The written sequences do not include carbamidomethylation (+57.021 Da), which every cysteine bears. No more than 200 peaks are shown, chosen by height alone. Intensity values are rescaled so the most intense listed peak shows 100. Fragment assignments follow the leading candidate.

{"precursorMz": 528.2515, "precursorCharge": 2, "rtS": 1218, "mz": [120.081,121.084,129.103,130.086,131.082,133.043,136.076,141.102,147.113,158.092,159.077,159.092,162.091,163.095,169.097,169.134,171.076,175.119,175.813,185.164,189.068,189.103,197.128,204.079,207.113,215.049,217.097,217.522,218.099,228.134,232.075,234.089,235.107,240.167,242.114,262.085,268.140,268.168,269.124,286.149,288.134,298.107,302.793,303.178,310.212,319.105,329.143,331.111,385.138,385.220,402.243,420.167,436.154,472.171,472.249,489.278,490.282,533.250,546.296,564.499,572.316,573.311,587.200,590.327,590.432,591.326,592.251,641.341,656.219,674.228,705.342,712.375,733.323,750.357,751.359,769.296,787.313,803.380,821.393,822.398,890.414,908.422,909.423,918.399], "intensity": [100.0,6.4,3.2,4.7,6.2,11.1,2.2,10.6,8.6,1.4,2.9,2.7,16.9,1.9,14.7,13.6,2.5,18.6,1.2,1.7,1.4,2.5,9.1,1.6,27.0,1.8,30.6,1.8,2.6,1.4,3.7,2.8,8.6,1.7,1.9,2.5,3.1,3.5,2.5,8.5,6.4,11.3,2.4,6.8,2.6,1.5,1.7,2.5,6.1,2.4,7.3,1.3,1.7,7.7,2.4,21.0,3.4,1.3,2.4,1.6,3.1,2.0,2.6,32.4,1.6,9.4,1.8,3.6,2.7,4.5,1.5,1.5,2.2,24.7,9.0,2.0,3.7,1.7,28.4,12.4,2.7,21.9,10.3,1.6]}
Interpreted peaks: immonium F = 120.081, y5 = 590.327, b2-18 = 217.097, y7 = 821.393, a2 = 207.113, y6 = 750.357, y8 = 908.422, y4 = 489.278, y1 = 175.119, y7 M+1 = 822.398, immonium C(cam) = 133.043, y8 M+1 = 909.423, y5 M+1 = 591.326, y6 M+1 = 751.359, b2 = 235.107, y2-17 = 286.149, y3 = 402.243, y2 = 303.178, immonium F M+1 = 121.084, b3-18 = 288.134, int SA-28 = 131.082, int AC = 232.075, y4 M+1 = 490.282, y5-18 = 572.316, int SA = 159.077, int CT-28 = 234.089, y8-18 = 890.414, b2-18 M+1 = 218.099, int CT = 262.085, y4-17 = 472.249, y3-17 = 385.220, y6-17 = 733.323, y7-18 = 803.380, int AC-28 = 204.079, int SAC = 319.105, y1-17 = 158.092, int VQ = 228.134
First choice: FSACTSVQR
Confidence: very strong
Mods: only the fixed ones; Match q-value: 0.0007; From protein: X8 domain-containing protein (PROFUN_12155, A0A2P6N8B9); Precursor neutral mass: 1054.488 Da; Order not fixed by the main ion series: none

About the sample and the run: Species listed for the study: Lodderomyces parapsilosis and Planoprotostelium fungivorum. The study examines how the fungivorous amoeba Protostelium aurantium kills the pathogenic yeast Candida parapsilosis. Intracellular vesicles (cytoplasmic granules) of amoebae fed on C. parapsilosis were isolated, acid-extracted and analysed by proteomics to identify fungolytic vesicular proteins. Sample conditions: material: amoeba trophozoite cytoplasmic granules; medium: 2 mM phosphate buffer with Candida parapsilosis as food; extract: 2% acetic acid extract of membrane pellet, 10 kDa concentrated. Peptides were generated by digestion with trypsin. Data were collected on Q Exactive HF.